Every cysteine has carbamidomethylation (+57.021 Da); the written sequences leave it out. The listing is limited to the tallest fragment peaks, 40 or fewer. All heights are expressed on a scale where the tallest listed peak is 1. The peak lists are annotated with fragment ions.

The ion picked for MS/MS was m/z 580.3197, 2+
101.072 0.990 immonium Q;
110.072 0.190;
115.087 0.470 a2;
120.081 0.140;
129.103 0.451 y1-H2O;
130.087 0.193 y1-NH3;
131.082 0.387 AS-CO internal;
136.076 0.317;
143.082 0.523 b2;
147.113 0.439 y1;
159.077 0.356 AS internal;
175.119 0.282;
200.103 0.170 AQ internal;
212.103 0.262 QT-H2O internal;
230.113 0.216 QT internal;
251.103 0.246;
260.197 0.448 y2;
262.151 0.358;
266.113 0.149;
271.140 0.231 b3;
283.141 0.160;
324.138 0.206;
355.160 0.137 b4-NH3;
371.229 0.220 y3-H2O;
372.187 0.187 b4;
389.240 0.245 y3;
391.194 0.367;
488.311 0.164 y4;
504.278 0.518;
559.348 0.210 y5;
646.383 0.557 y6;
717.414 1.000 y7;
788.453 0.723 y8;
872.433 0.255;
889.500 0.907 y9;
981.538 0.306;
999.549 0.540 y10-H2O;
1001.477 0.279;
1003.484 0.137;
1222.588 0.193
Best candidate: AAQTAASAVEIK (50%); alternatively AAQTAASAVELK (50%)

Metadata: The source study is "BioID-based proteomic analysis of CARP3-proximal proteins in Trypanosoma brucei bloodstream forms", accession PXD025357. organism=Trypanosoma brucei. Conditions of this sample: material: cells; time: bloodstream form. The digesting enzyme was trypsin. Data were collected on Q Exactive. Peaks come from MaxQuant's processed lists, in which most multiply charged fragments are given as 1+.